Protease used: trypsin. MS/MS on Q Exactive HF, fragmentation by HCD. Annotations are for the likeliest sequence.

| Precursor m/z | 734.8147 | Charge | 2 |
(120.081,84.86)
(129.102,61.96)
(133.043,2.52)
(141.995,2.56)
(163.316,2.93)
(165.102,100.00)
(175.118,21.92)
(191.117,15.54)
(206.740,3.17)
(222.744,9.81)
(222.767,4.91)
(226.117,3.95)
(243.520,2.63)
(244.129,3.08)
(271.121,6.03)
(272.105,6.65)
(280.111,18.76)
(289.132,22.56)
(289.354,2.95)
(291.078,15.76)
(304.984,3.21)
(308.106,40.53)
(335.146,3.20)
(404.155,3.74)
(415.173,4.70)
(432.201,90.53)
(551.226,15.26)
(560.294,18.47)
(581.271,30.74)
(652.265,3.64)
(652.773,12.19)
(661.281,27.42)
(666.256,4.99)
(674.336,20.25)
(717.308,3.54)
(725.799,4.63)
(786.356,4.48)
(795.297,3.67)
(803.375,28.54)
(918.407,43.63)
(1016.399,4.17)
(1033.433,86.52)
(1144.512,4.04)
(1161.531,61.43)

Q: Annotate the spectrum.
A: 175.118 = y1 +R, 335.146 = y2 +C[+57.0215], 432.201 = y3 +P, 560.294 = y4 +K, 674.336 = y5 +N, 803.375 = y6 +E, 918.407 = y7 +D, 1033.433 = y8 +D, 1161.531 = y9 +K, 581.271 = y9²⁺, 661.281 = y10²⁺ +C[+57.0215], 308.106 = b2 +FC[+57.0215], 551.226 = b4 +KD, 666.256 = b5 +D, 795.297 = b6 +E, 415.173 = y3-NH3, 786.356 = y6-NH3, 1016.399 = y8-NH3, 1144.512 = y9-NH3, 652.773 = y10-NH3²⁺, 280.111 = a2, 244.129 = int. KD, 289.132 = int. C[+57.0215]K, 404.155 = int. C[+57.0215]KD, 120.081 = Imm-F, 133.043 = Imm-C(cam)

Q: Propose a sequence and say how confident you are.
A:
1. FC[+57.0215]KDDENKPC[+57.0215]R, 99%

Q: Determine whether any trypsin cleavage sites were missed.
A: 1 in total, after K3.